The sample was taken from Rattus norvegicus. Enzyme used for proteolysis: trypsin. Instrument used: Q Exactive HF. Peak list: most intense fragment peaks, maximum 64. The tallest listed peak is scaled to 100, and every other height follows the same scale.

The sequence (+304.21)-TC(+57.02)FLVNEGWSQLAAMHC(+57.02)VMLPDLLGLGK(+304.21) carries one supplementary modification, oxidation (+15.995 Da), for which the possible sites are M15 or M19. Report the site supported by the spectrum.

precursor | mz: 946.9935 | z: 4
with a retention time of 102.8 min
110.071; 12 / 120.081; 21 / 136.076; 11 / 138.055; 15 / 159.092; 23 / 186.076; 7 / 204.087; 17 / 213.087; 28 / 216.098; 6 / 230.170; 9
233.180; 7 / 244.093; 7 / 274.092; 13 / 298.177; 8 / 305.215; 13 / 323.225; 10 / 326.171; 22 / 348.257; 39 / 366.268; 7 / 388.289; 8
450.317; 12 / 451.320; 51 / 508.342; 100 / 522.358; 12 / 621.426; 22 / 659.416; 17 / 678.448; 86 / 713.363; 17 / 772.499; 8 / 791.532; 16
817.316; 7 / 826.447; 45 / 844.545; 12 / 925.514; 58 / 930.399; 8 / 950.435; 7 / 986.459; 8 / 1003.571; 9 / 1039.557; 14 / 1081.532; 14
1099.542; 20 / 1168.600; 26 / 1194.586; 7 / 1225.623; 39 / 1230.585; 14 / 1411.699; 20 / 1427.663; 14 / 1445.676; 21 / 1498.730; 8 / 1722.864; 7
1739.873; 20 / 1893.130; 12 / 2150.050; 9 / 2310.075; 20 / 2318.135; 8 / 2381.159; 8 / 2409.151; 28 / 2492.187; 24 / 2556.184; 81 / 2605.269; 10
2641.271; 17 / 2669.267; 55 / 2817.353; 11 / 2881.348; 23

ion(s): b16 at 2150.050, b17 at 2310.075 and b18 at 2409.151 | fits: M19 | does not fit: M15. M19 bears the modification, and the peptide is (+304.21)-TC(+57.02)FLVNEGWSQLAAMHC(+57.02)VM(+15.99)LPDLLGLGK(+304.21).

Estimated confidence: 85%
Lower-ranked matches: (+304.21)-TC(+57.02)FLVNEGWSQLAAM(+15.99)HC(+57.02)VMLPDLLGLGK(+304.21) (confidence 10%)
Peak identities, taking the likeliest candidate:
| m/z | ion |
|---|---|
| 110.07 | immonium H |
| 120.08 | immonium F |
| 159.09 | immonium W |
| 213.09 | PD internal |
| 216.10 | SQ internal |
| 244.09 | NE internal |
| 305.22 | tag ion |
| 326.17 | LPD internal |
| 451.32 | y1 |
| 508.34 | y2 |
| 621.43 | y3 |
| 678.45 | y4 |
| 713.36 | b3 |
| 791.53 | y5 |
| 826.45 | b4 |
| 925.51 | b5 |
| 1039.56 | b6 |
| 1168.60 | b7 |
| 1225.62 | b8 |
| 1411.70 | b9 |
| 1498.73 | b10 |
| 1722.86 | b12-NH3 |
| 1739.87 | b12 |
| 2150.05 | b16 |
| 2310.08 | b17 |
| 2381.16 | a18 |
| 2409.15 | b18 |
| 2492.19 | b19-CH4SO |
| 2556.18 | b19 |
| 2605.27 | b20-CH4SO |
| 2641.27 | a20 |
| 2669.27 | b20 |
| 2817.35 | b22-CH4SO |
| 2881.35 | b22 |